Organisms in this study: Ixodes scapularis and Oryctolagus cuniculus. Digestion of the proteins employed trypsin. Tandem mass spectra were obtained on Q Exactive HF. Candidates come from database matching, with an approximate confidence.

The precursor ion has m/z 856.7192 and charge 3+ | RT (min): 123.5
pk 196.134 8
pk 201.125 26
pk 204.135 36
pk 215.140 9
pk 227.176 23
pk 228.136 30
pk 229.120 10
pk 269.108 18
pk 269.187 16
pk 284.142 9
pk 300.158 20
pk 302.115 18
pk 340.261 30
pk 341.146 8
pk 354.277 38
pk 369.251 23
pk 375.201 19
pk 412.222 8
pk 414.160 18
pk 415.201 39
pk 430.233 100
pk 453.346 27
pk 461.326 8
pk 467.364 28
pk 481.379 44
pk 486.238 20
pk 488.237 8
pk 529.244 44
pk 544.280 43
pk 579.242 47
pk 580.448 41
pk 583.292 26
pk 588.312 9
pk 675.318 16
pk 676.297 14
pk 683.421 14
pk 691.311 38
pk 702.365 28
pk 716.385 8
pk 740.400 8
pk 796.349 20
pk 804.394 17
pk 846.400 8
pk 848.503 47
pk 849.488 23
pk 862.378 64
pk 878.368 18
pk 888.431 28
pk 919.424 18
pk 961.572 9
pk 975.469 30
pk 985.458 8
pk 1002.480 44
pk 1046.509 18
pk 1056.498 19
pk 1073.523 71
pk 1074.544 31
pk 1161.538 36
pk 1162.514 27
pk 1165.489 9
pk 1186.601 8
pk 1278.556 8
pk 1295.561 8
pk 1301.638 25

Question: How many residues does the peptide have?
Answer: The peptide has 21 residues.

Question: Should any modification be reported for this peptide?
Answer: Yes, it has oxidation on M16.

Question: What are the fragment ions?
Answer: 204.135 y2; 430.233 y4; 544.280 y5; 691.311 y6; 804.394 y7; 919.424 y8; 1165.489 y10; 269.108 b2; 579.242 b4; 676.297 b5; 862.378 b6; 975.469 b7; 488.237 b7²⁺; 1046.509 b8; 1161.538 b9; 412.222 y4-H2O; 740.400 y7-CH4SO; 414.160 b3-H2O; 300.158 internal-LAD; 341.146 internal-NPE; 486.238 internal-WLAD; 583.292 internal-PWLAD

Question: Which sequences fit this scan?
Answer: HMYFPWLADIEDMDIM[Oxidation]NPEGK
Estimated confidence: 98%

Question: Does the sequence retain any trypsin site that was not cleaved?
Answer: Zero missed sites.

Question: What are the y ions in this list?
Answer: y2, y4, y5, y6, y7, y8 and y10.